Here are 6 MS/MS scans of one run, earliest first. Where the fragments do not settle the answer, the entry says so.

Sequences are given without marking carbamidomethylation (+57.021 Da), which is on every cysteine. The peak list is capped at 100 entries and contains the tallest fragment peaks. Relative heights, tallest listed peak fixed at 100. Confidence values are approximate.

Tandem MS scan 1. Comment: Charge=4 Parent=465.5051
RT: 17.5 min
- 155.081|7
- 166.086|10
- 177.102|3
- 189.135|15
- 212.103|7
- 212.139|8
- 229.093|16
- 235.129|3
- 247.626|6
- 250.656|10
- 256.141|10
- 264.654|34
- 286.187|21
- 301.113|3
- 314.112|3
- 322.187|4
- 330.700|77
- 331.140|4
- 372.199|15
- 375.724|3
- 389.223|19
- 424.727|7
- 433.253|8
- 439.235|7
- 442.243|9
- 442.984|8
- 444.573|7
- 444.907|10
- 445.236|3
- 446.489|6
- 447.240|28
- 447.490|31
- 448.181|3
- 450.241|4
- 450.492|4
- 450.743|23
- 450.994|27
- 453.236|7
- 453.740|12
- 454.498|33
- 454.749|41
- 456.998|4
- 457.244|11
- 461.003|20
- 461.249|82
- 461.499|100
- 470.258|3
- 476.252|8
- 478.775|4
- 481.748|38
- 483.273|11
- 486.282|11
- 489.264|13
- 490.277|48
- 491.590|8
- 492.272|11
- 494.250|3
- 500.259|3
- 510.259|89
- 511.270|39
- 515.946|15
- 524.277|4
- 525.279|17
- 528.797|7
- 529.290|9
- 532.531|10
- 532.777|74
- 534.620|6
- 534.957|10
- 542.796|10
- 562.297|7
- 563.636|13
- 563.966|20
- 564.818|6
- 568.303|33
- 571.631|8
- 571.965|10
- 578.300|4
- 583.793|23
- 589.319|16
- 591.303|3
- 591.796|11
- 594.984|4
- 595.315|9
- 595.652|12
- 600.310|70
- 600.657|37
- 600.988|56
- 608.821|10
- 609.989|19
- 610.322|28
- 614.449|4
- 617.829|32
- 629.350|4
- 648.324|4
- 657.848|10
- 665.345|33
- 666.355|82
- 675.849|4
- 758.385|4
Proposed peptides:
1. RTNRPGISTTDR(me)GFPR(me): 0.90
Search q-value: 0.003
Labelled peaks:
- parent-NH3(4+) 13C, 461.499
- parent-NH3(4+), 461.249
- y12(2+), 666.355
- y5(2+), 330.700
- y9(2+), 532.777
- b11(2+), 600.310
- y4, 490.277
- b4-NH3, 511.270
- b4(2+), 264.654
- y15(3+), 568.303
- b6-NH3, 665.345
- y11(2+), 617.829
- y2, 286.187
- parent-H2O(4+), 461.003
- b7-H2O(2+), 389.223
- b14(3+), 525.279
- y10(2+), 589.319
- b3, 372.199
- y1, 189.135
- y8(2+), 489.264
- b11-NH3(2+), 591.796
- b12(3+), 457.244
- b9(2+), 492.272
- b4-NH3(2+), 256.141
- y12-NH3(2+), 657.848
- y14(3+) 13C, 534.957
- b10(2+), 542.796
- y12(3+) 13C, 444.907
- y11-H2O(2+), 608.821
- y3, 433.253
- b13(3+), 476.252
- int. PG, 155.081
- y12(3+), 444.573
- y14(3+), 534.620
- y5-NH3(2+), 322.187
- b11-H2O(2+), 591.303

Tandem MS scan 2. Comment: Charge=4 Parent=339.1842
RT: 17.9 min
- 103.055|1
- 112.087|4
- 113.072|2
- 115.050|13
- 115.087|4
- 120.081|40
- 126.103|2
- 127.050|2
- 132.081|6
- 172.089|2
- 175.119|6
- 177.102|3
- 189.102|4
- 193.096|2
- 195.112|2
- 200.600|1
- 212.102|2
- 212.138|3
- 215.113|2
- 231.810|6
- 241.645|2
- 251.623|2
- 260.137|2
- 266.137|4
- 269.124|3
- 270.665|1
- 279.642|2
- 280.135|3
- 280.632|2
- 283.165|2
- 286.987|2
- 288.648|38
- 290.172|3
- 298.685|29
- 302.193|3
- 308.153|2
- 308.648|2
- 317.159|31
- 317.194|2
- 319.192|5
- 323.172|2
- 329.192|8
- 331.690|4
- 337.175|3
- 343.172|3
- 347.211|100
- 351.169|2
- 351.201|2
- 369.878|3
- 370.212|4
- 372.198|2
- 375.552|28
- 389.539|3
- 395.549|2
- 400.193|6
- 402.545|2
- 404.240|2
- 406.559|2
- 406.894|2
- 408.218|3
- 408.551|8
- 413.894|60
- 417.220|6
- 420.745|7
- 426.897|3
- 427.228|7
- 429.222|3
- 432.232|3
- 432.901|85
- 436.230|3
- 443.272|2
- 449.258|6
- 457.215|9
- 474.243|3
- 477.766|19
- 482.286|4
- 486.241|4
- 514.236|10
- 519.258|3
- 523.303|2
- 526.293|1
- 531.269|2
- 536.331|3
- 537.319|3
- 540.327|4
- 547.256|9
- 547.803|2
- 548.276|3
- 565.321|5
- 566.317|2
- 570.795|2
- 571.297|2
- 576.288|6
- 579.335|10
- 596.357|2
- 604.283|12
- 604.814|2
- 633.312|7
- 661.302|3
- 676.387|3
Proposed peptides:
1. GGDR(me)GGFPPR(me)GPR: 0.90
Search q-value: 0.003
Labelled peaks:
- y6(2+), 347.211
- y12(3+), 432.901
- y11(3+), 413.894
- immonium F, 120.081
- y5(2+), 298.685
- y10(3+), 375.552
- y9(2+), 477.766
- b2, 115.050
- y5-NH3, 579.335
- b6, 514.236
- b5, 457.215
- y3, 329.192
- a7, 633.312
- y7(2+), 420.745
- b4, 400.193
- y6(3+), 231.810
- y1, 175.119
- y8(2+), 449.258
- immonium R-NH3, 112.087
- a6, 486.241
- y4-NH3, 482.286
- b7, 661.302
- int. R(me)GGF, 432.232
- y5-NH3(2+), 290.172
- a5, 429.222
- int. GDR(me), 343.172
- y6-NH3, 676.387
- y4-NH3(2+), 241.645
- int. PP, 195.112
- y5, 596.357
- a4, 372.198
- b4(2+), 200.600

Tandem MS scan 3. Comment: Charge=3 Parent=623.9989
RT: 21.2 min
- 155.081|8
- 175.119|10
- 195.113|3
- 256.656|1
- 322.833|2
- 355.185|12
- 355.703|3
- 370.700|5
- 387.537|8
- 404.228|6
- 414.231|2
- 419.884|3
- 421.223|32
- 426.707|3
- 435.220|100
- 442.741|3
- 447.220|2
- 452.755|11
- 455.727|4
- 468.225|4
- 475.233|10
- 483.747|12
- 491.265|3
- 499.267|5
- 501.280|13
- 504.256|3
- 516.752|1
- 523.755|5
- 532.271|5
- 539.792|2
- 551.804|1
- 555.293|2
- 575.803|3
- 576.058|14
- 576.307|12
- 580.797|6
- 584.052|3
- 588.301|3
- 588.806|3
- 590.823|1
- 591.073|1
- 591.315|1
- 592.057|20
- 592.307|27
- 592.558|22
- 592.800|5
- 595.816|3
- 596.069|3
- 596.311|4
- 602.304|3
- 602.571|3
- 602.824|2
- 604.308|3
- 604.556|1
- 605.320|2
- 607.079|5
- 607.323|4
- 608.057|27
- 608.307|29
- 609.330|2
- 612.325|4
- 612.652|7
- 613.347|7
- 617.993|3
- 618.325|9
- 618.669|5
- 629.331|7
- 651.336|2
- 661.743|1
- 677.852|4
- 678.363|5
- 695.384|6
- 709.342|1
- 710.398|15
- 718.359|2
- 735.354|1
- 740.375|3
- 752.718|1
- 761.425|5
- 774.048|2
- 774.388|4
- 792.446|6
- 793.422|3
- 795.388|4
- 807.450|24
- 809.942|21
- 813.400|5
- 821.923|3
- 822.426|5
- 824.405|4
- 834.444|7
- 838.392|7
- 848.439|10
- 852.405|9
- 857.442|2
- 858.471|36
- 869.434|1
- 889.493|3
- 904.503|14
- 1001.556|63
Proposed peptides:
1. GR(me)GGR(me)GGNEPPPPPPPFR: 0.85
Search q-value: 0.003
Labelled peaks:
- b9(2+), 435.220
- y9, 1001.556
- y7, 807.450
- y6, 710.398
- y8, 904.503
- y9(2+), 501.280
- b10(2+), 483.747
- y8(2+), 452.755
- b17(2+), 848.439
- y1, 175.119
- b10-NH3(2+), 475.233
- b9-NH3, 852.405
- parent-NH3(3+), 618.325
- y5, 613.347
- b13(2+), 629.331
- b12(2+), 580.797
- y7(2+), 404.228
- b11(2+), 532.271
- b11-NH3(2+), 523.755
- y16(2+) 13C, 822.426
- y4-NH3, 499.267
- b8(2+), 370.700
- b14(2+), 677.852
- y16(2+), 821.923
- parent-H2O(3+), 617.993
- y6(2+), 355.703
- y15(2+), 793.422
- int. PP, 195.113
- b9-NH3(2+), 426.707
- y12(2+), 651.336
- b9, 869.434
- b5(2+), 256.656

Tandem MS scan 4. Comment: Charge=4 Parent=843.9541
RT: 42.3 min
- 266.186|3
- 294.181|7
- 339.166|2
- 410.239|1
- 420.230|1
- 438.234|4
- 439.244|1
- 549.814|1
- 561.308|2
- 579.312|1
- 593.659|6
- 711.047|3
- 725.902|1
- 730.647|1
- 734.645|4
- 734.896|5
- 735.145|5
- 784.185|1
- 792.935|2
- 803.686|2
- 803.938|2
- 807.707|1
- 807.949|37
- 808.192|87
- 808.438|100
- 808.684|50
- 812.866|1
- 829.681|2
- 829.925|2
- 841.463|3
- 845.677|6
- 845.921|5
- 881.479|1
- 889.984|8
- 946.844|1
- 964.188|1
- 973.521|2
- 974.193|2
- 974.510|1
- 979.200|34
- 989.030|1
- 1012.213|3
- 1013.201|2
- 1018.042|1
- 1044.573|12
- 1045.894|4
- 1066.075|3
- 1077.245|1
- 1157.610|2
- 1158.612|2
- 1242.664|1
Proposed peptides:
1. GSPPVPGGPR(me2)QPSPGPTPPPFPGNR(me2)GTALGGGSIR: 0.30
Labelled peaks:
- y30(3+), 979.200
- y32(3+), 1044.573
- y18(2+), 889.984
- int. PPV, 294.181
- y18(3+), 593.659
- b5, 438.234
- y17(2+), 841.463
- y22(2+), 1066.075
- y22(3+), 711.047
- y31(3+), 1012.213
- y17(3+), 561.308
- y16(2+), 792.935
- b4, 339.166
- y29(3+), 946.844
- y20(2+), 989.030
- b13, 1242.664
- a5, 410.239
- y18-NH3(2+), 881.479
- b5-H2O, 420.230

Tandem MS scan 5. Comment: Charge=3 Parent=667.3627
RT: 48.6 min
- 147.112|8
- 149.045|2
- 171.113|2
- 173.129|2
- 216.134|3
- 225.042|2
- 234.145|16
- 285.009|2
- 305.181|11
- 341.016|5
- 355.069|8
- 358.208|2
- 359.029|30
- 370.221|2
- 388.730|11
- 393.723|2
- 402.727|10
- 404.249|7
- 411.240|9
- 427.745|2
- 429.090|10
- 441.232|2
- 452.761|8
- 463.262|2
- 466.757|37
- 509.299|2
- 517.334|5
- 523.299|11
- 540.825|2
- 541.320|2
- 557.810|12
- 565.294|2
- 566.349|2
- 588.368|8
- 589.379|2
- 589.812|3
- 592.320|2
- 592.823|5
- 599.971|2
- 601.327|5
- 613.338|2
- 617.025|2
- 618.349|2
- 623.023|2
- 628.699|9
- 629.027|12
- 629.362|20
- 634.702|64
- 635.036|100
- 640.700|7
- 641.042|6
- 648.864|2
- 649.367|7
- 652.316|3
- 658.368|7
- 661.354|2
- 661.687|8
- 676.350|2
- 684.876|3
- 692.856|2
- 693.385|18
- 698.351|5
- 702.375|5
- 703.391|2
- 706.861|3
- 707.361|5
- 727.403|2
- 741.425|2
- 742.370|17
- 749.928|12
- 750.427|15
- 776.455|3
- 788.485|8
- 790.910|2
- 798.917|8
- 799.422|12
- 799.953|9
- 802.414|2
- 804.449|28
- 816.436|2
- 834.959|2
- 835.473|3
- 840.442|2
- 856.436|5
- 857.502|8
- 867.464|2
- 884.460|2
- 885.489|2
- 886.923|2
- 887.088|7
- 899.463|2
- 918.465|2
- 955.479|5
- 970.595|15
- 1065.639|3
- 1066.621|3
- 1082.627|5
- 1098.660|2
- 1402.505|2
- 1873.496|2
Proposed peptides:
1. GGVRPVTHQLS(ph)SLALVASK: 0.98
Labelled peaks:
- parent-H3PO4(3+) 13C, 635.036
- parent-H3PO4(3+), 634.702
- b9(2+), 466.757
- b8, 804.449
- b14-H3PO4(2+), 693.385
- b14(2+), 742.370
- y2, 234.145
- y10-H3PO4, 970.595
- b15-H3PO4(2+) 13C, 750.427
- b11-H3PO4(2+), 557.810
- b15-H3PO4(2+), 749.928
- b15(2+) 13C, 799.422
- y3, 305.181
- b10(2+), 523.299
- b8(2+), 402.727
- y9-H3PO4, 857.502
- y1, 147.112
- parent-NH3(3+), 661.687
- y6, 588.368
- y8, 788.485
- b15(2+), 798.917
- y4, 404.249
- b7-H2O, 649.367
- b12-H3PO4(2+), 601.327
- y9, 955.479
- y5, 517.334
- b13-NH3(2+), 698.351
- b13(2+) 13C, 707.361
- b13(2+), 706.861
- a8, 776.455
- y2-H2O, 216.134
- y11-H2O(2+), 589.812
- b8-H2O(2+), 393.723
- b18-H2O(2+), 918.465
- y11-H3PO4, 1098.660
- b6, 566.349
- parent-H2O(3+), 661.354
- b4, 370.221
- y12-H3PO4(2+), 618.349
- int. VA, 171.113

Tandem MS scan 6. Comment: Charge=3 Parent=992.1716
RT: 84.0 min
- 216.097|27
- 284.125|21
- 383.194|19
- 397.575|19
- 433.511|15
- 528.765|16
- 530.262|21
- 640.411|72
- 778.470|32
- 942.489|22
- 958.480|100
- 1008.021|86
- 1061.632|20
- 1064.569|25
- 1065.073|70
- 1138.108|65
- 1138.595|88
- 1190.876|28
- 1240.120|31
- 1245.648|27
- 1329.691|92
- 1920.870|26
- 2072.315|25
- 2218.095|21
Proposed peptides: not identified

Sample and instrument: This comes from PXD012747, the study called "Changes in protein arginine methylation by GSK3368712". Material from Homo sapiens was analysed. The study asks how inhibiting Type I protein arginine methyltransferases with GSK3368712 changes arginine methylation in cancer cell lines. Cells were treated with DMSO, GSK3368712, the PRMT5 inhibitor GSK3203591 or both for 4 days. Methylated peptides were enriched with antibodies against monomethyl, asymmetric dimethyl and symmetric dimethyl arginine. Digestion: trypsin. Fragmentation = HCD.